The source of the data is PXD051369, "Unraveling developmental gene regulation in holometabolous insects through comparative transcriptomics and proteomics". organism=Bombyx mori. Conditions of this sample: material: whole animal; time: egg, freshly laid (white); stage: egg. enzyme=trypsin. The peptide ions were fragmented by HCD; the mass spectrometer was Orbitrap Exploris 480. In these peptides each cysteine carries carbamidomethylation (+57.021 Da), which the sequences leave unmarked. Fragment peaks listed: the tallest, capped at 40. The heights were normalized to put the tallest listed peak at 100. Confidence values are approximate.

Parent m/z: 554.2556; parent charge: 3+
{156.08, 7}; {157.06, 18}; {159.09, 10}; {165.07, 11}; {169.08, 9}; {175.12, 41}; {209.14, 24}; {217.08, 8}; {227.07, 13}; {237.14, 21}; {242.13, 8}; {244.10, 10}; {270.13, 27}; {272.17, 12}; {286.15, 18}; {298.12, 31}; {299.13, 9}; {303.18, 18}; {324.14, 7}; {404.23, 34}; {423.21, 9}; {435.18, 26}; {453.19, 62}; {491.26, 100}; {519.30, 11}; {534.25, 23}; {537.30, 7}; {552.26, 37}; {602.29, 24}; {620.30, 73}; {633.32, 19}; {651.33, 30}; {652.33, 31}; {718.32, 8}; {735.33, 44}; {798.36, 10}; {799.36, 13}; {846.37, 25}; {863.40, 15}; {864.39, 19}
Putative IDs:
1. [Acetyl]-SWHVVM[Oxidation]QDESTQR	0.90
PTMs: acetylation on the N-terminus and oxidation on M6 | Calculated mass: 1659.7311 Da | Matched intensity: 76% | Backbone bonds with an ion: 10 of 12 | Stretches of unproven order: S1-H3
Fragment assignments: [(491.26, "y4+"), (620.30, "y5+"), (453.19, "b3+"), (735.33, "y6+"), (175.12, "y1+"), (552.26, "b4+"), (404.23, "y3+"), (298.12, "b2-H2O+"), (651.33, "b5+"), (435.18, "b3-H2O+"), (846.37, "y7-NH3+"), (209.14, "int(HV-CO)"), (602.29, "y5-H2O+"), (534.25, "b4-H2O+"), (237.14, "int(HV)"), (633.32, "b5-H2O+"), (303.18, "y2+"), (286.15, "y2-NH3+"), (863.40, "y7+"), (798.36, "b6+"), (159.09, "imm. W"), (244.10, "int(QD)"), (217.08, "int(ES)")]